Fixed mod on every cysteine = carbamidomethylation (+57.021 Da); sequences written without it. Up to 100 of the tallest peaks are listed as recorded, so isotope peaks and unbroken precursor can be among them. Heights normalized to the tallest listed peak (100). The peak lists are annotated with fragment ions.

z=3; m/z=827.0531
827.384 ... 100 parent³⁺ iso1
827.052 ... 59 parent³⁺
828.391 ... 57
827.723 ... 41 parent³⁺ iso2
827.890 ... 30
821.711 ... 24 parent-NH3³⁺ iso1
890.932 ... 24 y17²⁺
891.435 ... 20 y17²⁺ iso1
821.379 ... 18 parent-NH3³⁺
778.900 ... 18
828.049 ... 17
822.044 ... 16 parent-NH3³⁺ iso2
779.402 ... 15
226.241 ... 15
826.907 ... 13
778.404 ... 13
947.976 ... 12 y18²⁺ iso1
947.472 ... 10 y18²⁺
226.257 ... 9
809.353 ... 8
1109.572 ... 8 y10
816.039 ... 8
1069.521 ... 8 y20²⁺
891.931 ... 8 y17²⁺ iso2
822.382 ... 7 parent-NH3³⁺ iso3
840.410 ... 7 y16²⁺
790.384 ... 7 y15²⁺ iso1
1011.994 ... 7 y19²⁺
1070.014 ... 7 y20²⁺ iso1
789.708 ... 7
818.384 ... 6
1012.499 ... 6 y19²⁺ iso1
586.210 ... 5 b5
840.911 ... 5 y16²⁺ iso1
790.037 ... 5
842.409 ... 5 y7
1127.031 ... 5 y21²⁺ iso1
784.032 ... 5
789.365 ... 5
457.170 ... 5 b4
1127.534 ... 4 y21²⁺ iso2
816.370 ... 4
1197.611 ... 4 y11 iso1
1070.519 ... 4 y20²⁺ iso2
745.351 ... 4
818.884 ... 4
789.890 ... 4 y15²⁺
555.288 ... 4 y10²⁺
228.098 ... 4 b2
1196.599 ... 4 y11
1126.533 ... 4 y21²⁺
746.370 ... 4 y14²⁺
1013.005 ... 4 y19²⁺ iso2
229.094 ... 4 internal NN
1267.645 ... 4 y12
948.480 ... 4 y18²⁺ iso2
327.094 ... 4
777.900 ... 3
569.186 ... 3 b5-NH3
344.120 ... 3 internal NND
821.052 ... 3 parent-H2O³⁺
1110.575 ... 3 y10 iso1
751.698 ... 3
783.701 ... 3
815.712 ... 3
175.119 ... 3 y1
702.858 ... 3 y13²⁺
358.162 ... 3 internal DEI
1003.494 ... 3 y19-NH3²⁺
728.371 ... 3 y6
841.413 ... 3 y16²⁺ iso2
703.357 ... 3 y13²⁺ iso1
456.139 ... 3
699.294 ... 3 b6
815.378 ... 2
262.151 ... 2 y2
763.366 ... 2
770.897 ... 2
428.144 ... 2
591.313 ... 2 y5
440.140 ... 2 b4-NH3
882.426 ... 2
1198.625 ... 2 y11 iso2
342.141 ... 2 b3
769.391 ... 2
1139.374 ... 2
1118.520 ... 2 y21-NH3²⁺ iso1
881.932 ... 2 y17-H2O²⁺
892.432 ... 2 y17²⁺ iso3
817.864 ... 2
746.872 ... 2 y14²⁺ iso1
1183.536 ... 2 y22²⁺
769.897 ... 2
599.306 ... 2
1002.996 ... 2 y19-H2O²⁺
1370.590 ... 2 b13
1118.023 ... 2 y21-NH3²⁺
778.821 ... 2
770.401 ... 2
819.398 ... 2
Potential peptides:
1) [Acetyl]-ANNDEITTSSHASPAVNHESISR - 99%
Modifications: acetylation on the N-terminus
Precursor error: +0.1 ppm
Bonds covered: 18 of 22
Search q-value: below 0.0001
Protein: PRA1 family protein F4 (PRA1F4, Q9LIC7)
Taxon: Arabidopsis thaliana
Observed mass: 2478.137 Da
Order not shown by the fragments: P14-V16, E19-I21

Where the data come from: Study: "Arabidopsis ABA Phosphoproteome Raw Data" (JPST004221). Sample organism: Arabidopsis thaliana. Cleaved with trypsin. Fragmentation by HCD; spectra measured on Q Exactive.